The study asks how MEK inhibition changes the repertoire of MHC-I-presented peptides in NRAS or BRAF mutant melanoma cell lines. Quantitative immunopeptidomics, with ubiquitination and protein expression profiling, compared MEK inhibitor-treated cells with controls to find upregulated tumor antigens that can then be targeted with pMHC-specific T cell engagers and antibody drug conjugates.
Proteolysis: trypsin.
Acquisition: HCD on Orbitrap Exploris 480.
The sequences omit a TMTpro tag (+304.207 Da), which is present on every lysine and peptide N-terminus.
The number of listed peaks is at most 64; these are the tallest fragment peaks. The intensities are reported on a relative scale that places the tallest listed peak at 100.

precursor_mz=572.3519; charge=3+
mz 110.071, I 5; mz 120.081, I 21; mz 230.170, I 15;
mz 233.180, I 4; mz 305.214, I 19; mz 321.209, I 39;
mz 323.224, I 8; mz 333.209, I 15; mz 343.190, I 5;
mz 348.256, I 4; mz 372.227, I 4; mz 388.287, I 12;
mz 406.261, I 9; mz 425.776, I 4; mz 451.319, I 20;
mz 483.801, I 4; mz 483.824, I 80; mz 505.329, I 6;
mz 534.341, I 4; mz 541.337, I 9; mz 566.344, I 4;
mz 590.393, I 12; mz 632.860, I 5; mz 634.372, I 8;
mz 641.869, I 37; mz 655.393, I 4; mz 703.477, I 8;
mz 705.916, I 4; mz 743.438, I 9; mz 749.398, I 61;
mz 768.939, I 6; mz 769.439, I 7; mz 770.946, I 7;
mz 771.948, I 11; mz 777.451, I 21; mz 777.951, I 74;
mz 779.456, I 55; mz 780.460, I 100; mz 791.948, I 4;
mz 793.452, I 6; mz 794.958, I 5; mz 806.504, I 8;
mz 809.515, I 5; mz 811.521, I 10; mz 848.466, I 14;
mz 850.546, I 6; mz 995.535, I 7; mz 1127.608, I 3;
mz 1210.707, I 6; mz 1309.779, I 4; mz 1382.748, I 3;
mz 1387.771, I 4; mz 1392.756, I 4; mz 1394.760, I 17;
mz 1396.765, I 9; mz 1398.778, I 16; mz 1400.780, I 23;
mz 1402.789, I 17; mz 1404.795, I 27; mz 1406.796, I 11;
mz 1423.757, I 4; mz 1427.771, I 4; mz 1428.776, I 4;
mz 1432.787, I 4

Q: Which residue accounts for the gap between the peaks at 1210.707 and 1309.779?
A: The separation is 99.072, consistent with valine (V) at residue mass 99.068.

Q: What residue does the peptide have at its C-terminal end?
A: The residue is lysine (K).

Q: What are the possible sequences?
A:
1) TVEDVFLRK [99%]

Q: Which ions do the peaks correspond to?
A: 451.319 [y1]; 483.824 [y5 2+]; 541.337 [y6 2+]; 1210.707 [y7]; 1309.779 [y8]; 655.393 [y8 2+]; 406.261 [b1]; 505.329 [b2]; 634.372 [b3]; 749.398 [b4]; 848.466 [b5]; 995.535 [b6]; 632.860 [b8 2+]; 590.393 [y2-NH3]; 703.477 [y3-NH3]; 850.546 [y4-NH3]; 425.776 [y4-NH3 2+]; 566.344 [prec-H2O 3+]; 120.081 [Imm-F]; 305.214 [cleaved tag]

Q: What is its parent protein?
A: Small ribosomal subunit protein uS3m (MRPS24, Q96EL2), residues 86 to 94.

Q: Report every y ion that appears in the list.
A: y1, y5, y6, y7 and y8.

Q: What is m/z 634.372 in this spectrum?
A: m/z 634.372 corresponds to b3, i.e. the first 3 residues (TVE), charge 1+.